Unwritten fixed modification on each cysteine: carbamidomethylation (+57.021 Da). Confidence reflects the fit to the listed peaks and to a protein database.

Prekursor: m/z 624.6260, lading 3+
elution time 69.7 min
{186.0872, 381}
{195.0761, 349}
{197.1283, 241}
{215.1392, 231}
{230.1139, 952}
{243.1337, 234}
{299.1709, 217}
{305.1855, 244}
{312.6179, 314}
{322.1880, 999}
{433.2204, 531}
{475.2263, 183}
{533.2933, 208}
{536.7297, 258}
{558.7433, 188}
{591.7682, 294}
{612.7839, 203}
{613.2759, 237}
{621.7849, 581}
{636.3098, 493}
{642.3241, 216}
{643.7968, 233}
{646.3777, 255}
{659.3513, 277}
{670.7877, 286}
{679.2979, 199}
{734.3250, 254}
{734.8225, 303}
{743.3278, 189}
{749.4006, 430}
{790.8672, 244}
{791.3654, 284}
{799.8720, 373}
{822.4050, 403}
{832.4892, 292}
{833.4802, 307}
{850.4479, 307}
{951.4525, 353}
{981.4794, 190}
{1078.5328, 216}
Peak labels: 322.1880 = y2 | 230.1139 = b2 | 433.2204 = y3-18 | 636.3098 = y5 | 749.4006 = y6 | 850.4479 = y7 | 299.1709 = int LGQ | 1078.5328 = y9 | 981.4794 = y8
Hits:
1. TQLQDAVPMTLGQEFR plus a calcium ion in place of two protons (+37.947 Da), site not determined [0.40]

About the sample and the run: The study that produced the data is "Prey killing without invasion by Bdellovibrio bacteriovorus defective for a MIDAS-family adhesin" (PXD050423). Conditions of this sample: organism: Escherichia coli prey with Bdellovibrio bacteriovorus predator; strain: B. bacteriovorus HD100 Δbd0875 on E. coli S17-1; material: empty bdelloplasts enriched by Percoll gradient; genotype: predator deletion of bd0875 (MIDAS adhesin). The digesting enzyme was trypsin. Instrument used: Q Exactive. Fragmentation used: HCD.